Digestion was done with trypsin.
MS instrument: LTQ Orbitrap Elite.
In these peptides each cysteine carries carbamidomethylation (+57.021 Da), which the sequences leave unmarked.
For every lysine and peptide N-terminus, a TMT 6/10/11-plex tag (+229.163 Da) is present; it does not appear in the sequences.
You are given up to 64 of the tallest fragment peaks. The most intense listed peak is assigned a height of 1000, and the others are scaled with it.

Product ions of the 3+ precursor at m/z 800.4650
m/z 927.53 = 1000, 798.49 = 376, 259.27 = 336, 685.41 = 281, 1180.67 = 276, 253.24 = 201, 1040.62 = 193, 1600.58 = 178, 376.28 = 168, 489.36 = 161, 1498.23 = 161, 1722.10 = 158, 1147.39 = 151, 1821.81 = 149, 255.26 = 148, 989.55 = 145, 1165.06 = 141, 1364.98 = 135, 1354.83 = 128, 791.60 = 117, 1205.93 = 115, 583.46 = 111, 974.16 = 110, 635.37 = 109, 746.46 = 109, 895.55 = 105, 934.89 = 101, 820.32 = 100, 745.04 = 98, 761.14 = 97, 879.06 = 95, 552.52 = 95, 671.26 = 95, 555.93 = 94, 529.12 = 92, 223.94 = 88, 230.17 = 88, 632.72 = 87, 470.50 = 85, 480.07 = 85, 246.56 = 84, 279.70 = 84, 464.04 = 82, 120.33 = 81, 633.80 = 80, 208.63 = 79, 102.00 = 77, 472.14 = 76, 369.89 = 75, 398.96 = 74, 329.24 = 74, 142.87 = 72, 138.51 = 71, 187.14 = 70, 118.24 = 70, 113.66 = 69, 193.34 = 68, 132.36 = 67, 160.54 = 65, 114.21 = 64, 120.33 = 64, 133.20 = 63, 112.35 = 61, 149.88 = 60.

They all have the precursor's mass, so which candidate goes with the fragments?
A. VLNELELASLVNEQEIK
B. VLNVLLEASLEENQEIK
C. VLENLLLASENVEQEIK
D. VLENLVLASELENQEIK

Chosen: A (VLNELELASLVNEQEIK).

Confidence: near certain
Peak identities: 376.28 y1, 489.36 y2, 746.46 y4, 989.55 y6, 329.24 b1, 685.41 b4, 798.49 b5, 927.53 b6, 1040.62 b7, 1180.67 b9-H2O, 230.17 cleaved tag